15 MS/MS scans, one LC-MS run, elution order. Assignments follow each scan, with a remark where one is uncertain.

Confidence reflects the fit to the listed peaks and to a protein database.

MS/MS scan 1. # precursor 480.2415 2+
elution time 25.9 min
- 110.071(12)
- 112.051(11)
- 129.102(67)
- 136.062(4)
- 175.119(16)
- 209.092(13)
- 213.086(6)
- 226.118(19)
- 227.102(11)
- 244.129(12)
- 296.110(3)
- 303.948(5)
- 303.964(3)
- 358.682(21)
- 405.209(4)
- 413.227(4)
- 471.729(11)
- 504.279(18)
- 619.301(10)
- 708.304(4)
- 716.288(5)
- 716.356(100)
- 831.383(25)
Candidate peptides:
- KDPDVTER - 99%
Matched peaks: y1 at 175.119; y3 at 405.209; y4 at 504.279; y5 at 619.301; y6 at 716.356; y6(2+) at 358.682; y7 at 831.383; b2 at 244.129; b2-H2O at 226.118; b2-NH3 at 227.102; p-NH3(2+) at 471.729; internal DP at 213.086

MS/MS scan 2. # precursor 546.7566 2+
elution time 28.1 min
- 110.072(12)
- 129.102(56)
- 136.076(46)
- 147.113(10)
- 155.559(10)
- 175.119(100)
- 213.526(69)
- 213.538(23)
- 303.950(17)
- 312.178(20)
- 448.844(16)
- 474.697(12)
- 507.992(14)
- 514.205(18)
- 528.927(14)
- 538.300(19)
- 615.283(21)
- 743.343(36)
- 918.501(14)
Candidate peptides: none found

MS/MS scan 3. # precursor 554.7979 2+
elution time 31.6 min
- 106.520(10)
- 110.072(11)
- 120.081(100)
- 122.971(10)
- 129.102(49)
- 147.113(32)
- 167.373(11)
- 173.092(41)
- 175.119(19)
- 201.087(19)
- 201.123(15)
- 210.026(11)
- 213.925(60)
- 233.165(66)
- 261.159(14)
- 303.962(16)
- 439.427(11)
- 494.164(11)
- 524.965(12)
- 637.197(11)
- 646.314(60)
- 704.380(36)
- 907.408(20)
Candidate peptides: no confident match

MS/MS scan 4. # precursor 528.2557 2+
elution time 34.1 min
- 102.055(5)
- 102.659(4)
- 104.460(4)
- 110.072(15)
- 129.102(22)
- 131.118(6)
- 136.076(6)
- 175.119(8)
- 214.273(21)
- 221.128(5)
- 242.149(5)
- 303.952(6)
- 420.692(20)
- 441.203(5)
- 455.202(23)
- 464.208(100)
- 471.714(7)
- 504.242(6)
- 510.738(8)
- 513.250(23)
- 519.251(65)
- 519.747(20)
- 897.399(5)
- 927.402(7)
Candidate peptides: not identified

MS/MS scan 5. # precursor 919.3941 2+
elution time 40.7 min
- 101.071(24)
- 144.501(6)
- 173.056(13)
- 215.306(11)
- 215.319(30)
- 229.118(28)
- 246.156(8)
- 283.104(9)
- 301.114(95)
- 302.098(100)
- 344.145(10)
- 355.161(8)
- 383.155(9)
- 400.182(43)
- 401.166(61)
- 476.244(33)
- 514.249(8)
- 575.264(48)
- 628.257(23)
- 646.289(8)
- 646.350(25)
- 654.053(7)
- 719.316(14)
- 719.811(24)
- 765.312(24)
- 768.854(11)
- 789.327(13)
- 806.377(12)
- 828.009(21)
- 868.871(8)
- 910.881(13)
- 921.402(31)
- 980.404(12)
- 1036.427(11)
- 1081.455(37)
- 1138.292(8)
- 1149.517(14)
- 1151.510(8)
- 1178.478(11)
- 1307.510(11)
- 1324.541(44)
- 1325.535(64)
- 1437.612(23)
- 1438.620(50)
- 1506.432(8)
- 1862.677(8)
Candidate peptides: unassigned
Part of the spectrum fits: DGQVINETSQHHDDLE [z=2] - b2 at 173.056; b3 at 301.114; b4 at 400.182; y5 at 628.257; y6 at 765.312; y8 at 980.404; y9 at 1081.455; y11 at 1324.541

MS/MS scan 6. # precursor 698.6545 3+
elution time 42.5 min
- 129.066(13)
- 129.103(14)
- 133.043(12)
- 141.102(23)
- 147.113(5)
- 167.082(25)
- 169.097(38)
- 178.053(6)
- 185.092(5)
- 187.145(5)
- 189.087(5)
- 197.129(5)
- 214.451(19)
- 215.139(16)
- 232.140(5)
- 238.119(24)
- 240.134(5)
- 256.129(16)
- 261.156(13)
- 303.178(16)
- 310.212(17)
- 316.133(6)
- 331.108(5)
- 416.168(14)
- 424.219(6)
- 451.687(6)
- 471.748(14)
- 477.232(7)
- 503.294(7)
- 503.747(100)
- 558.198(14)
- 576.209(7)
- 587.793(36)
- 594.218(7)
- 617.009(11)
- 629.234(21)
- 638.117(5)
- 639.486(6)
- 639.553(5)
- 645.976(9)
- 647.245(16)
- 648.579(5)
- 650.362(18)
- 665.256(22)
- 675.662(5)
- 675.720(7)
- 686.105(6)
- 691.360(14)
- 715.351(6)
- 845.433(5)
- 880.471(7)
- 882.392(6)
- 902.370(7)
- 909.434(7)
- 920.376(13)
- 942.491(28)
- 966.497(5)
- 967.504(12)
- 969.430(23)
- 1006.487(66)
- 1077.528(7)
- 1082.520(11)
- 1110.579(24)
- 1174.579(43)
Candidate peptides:
- STC[+57.0215]SSAAPSAPAPAM[+15.9949]TISENK - 99%
Matched peaks: y1 at 147.113; y2 at 261.156; y4 at 477.232; y6 at 691.360; y8 at 909.434; y9 at 1006.487; y9(2+) at 503.747; y10 at 1077.528; y11 at 1174.579; y11(2+) at 587.793; y14(2+) at 715.351; b2 at 189.087; b6 at 594.218; b7 at 665.256; b10 at 920.376; y1-H2O at 129.103; y8-CH4SO at 845.433; y9-CH4SO at 942.491; y9-CH4SO(2+) at 471.748; y11-CH4SO at 1110.579; b3-H2O at 331.108; b6-H2O at 576.209; b7-H2O at 647.245; b10-H2O at 902.370; internal AP-CO at 141.102; internal PS-H2O at 167.082; internal AP at 169.097; internal PS at 185.092; internal TI-CO at 187.145; internal TI-H2O at 197.129; internal TI at 215.139; internal APS-H2O at 238.119; internal AAP at 240.134; internal APS at 256.129; internal PAM[+15.9949] at 316.133; internal PSAPA at 424.219; Imm-C(cam) at 133.043
Likely also present: GAANDSTQFTVAGR [z=2] - b2 at 129.066; y2 at 232.140; y3 at 303.178; y5 at 503.294; y6 at 650.362; y9 at 966.497

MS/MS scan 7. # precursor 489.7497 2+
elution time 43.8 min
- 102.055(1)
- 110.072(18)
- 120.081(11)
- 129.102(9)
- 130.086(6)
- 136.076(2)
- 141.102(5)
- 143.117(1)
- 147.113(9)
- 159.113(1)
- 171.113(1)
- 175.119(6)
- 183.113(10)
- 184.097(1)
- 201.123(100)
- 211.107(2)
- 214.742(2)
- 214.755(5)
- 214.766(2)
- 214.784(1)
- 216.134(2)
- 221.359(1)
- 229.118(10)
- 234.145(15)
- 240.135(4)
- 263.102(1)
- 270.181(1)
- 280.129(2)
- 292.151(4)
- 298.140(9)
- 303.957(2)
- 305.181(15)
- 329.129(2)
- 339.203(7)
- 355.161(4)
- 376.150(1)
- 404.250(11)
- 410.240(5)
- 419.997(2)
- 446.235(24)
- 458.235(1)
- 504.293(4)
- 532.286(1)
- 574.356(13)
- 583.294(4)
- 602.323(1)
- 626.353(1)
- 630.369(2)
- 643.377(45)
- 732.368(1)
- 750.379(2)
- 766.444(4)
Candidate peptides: unassigned

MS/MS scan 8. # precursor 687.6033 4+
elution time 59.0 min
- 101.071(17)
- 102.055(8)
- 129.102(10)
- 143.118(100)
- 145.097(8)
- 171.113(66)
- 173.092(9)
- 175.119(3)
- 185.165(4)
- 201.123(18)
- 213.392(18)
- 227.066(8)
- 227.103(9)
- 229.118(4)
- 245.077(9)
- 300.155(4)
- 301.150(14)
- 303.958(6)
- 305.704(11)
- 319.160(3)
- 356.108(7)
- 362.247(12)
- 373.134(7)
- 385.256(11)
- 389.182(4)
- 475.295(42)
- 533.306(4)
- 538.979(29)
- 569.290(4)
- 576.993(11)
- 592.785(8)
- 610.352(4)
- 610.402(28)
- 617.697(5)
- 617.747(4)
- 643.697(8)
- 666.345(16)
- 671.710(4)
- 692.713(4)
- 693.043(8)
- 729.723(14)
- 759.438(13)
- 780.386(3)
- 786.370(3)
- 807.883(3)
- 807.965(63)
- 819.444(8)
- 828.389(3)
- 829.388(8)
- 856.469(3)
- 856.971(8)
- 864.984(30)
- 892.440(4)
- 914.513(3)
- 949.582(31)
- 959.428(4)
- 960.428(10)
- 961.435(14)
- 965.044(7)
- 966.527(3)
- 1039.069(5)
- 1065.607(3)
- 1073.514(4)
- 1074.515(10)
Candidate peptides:
- AVEDEQM[+15.9949]TVNPPEKVDPELPKPLR - 99%
Matched peaks: y1 at 175.119; y3 at 385.256; y5 at 610.402; y5(2+) at 305.704; y6(2+) at 362.247; y8 at 949.582; y8(2+) at 475.295; y13(2+) at 759.438; y14(2+) at 807.965; y14(3+) at 538.979; y15(2+) at 864.984; y15(3+) at 576.993; y16(2+) at 914.513; y17(2+) at 965.044; y17(3+) at 643.697; y18(3+) at 692.713; b2 at 171.113; b3 at 300.155; y15-NH3(2+) at 856.469; a2 at 143.118; internal TV at 201.123; internal ED-H2O at 227.066; internal PE at 227.103; internal VE at 229.118; internal ED at 245.077; internal DEQ at 373.134; internal PEKVD at 569.290; internal PPEKVD at 666.345; Imm-Q at 101.071; Imm-E at 102.055; y18(3+) iso1 at 693.043
Likely also present: TAQIMFQAYGDK [z=2] - b2 at 173.092; b3 at 301.150; y3 at 319.160; y7 at 828.389; y8 at 959.428

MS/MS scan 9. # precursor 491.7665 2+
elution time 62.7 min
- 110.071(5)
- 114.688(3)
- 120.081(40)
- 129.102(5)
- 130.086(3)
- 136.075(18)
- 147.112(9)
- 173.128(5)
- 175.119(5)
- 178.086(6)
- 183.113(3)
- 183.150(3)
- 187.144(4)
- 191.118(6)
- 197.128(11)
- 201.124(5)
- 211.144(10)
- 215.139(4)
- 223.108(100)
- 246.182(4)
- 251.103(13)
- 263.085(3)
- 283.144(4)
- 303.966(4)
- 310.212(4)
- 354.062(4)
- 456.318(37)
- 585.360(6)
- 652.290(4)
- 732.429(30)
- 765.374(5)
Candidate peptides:
- SYFEPLVK - 99%
Matched peaks: y1 at 147.112; y2 at 246.182; y4 at 456.318; y5 at 585.360; y6 at 732.429; b2 at 251.103; y1-H2O at 129.102; y1-NH3 at 130.086; a2 at 223.108; internal PL-CO at 183.150; internal PL at 211.144; internal PLV at 310.212; Imm-F at 120.081; Imm-Y at 136.075

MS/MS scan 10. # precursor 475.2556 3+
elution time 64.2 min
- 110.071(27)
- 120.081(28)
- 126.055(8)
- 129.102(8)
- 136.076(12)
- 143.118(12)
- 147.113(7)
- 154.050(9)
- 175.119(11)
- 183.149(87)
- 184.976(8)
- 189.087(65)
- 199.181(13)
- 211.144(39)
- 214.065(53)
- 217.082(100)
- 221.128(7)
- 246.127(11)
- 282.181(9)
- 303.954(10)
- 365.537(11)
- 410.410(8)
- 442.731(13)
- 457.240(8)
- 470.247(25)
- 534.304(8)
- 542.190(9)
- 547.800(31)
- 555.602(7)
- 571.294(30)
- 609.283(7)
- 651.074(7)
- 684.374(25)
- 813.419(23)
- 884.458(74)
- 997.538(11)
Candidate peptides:
- SELPIAELTGHTR - 99%
Matched peaks: y1 at 175.119; y4 at 470.247; y5 at 571.294; y6 at 684.374; y7 at 813.419; y8 at 884.458; y8(2+) at 442.731; y9 at 997.538; y10(2+) at 547.800; y10(3+) at 365.537; b2 at 217.082; a2 at 189.087; internal LP-CO at 183.149; internal LP at 211.144; internal PIA at 282.181; Imm-H at 110.071

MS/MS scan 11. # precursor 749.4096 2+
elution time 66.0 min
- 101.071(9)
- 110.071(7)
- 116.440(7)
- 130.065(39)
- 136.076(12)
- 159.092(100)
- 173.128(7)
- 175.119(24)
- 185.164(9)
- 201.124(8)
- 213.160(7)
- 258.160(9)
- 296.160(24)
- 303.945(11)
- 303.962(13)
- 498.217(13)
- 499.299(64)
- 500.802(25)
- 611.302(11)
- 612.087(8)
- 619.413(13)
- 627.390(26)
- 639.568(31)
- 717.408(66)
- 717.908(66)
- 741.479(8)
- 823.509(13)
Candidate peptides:
- [-17.0265]-QALSDLM[+15.9949]IKPVQR - 99%
Matched peaks: y1 at 175.119; y4 at 499.299; y5 at 627.390; y8(2+) at 500.802; b3 at 296.160; b5 at 498.217; b6 at 611.302; y7-CH4SO at 823.509; p-CH4SO(2+) at 717.408; Imm-Q at 101.071; p-CH4SO(2+) iso1 at 717.908

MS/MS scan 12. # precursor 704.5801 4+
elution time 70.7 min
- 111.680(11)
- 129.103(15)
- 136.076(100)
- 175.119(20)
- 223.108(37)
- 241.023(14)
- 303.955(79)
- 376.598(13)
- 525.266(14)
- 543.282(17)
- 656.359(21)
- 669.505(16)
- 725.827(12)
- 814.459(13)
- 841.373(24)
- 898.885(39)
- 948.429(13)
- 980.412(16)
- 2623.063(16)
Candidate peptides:
- LSDGGLLLSYDGSSYTTYM[+15.9949]KEEVDR - 90%
Matched peaks: y1 at 175.119; y11(2+) at 725.827; y14(2+) at 841.373; y15(2+) at 898.885; y16(2+) at 980.412; b6 at 543.282; b7 at 656.359; b6-H2O at 525.266; Imm-Y at 136.076

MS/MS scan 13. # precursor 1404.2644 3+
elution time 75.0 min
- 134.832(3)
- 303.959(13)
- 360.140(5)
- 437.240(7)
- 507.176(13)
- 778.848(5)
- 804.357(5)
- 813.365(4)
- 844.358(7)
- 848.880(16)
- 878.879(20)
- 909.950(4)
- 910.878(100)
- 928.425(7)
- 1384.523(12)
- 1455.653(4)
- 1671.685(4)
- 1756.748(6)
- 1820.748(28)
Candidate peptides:
- LGLGIDEDDPTVDDTSAAVTEEM[+15.9949]PPLEGDDDTSRM[+15.9949]EEVD - 60%
Matched peaks: y12 at 1384.523; y16 at 1820.748; y16(2+) at 910.878; b9 at 928.425; b14 at 1455.653; y16-CH4SO at 1756.748; y16-CH4SO(2+) at 878.879; internal TEE at 360.140; internal PPLE at 437.240; internal TEEM[+15.9949] at 507.176

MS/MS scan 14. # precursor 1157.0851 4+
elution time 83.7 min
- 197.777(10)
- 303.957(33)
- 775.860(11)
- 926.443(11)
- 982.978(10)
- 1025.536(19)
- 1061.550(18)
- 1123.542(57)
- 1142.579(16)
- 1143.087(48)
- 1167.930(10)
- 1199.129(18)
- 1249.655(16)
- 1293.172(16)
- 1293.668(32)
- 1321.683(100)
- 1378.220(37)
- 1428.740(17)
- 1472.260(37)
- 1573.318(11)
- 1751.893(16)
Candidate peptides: no peptide assigned

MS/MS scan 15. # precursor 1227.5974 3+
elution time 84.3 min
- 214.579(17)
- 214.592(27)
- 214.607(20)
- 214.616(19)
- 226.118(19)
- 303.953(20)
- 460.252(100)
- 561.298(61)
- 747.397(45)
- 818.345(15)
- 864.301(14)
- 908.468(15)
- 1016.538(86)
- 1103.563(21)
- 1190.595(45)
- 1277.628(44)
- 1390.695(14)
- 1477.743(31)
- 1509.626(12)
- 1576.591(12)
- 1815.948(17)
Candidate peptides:
- DISASEGASPASLMAMGTTSPQLSLSSSPTASVTPSTR - 90%
Matched peaks: y4 at 460.252; y5 at 561.298; y7 at 747.397; y10 at 1016.538; y11 at 1103.563; y12 at 1190.595; y13 at 1277.628; y14 at 1390.695; y15 at 1477.743; y18 at 1815.948; y18(2+) at 908.468; b9 at 818.345; internal PQ at 226.118

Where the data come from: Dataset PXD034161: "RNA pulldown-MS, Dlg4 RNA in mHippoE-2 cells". organism=Mus musculus. Sample details: strain: mHippoE-2; material: hippocampal cell line lysate; extract: RNA pulldown, streptavidin-agarose, biotin elution. Protein digestion was performed with trypsin. Acquired on Q Exactive HF.